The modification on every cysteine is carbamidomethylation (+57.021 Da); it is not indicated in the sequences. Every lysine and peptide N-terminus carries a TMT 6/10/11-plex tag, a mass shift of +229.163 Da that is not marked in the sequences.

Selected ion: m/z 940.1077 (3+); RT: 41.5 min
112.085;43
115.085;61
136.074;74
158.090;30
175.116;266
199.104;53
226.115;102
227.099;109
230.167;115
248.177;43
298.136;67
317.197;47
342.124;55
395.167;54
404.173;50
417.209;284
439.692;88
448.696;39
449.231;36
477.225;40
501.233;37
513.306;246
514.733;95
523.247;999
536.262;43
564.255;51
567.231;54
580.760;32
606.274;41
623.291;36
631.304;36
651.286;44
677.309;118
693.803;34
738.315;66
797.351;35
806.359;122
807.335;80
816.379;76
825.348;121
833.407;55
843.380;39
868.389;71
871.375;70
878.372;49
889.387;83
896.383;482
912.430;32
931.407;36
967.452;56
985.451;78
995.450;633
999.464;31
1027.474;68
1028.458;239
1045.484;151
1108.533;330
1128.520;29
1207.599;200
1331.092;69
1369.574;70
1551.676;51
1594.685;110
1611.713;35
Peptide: SCSSSSAVIVPQPEDPDRANTSER
Posterior probability: 0.99
PTMs: only the fixed ones
Monoisotopic mass: 2817.3402 Da
Error: -13.8 ppm
Protein: E3 ubiquitin-protein ligase TRIP12 (Trip12, G5E870)
Species: Mus musculus
Precursor neutral mass: 2817.301 Da
Order not shown by the fragments: P11-Q12, P13-E14, P16-D17, N20-E23
Labelled peaks:
  175.116 y1
  606.274 y5
  677.309 y6
  833.407 y7
  417.209 y7^2
  1045.484 y9
  523.247 y9^2
  580.760 y10^2
  693.803 y12^2
  1611.713 y14
  806.359 y14^2
  912.430 y16^2
  317.197 b1
  477.225 b2
  564.255 b3
  651.286 b4
  738.315 b5
  825.348 b6
  896.383 b7
  995.450 b8
  1108.533 b9
  1207.599 b10
  158.090 y1-NH3
  816.379 y7-NH3
  931.407 y8-NH3
  1027.474 y9-H2O
  1028.458 y9-NH3
  514.733 y9-NH3^2
  1369.574 y12-NH3
  1594.685 y14-NH3
  797.351 y14-H2O^2
  807.335 b6-H2O
  878.372 b7-H2O
  449.231 a2
  536.262 a3
  623.291 a4
  868.389 a7
  967.452 a8
  199.104 int. PE-CO
  226.115 int. PQ
  227.099 int. PE
  342.124 int. PED
  567.231 int. PQPED
  112.085 imm R-NH3
  230.167 tag ion

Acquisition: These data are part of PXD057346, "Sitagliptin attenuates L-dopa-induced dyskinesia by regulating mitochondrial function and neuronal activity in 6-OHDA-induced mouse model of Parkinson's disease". Organism: Mus musculus. For digestion, trypsin was used. Instrument and fragmentation method: Orbitrap Exploris 240, HCD.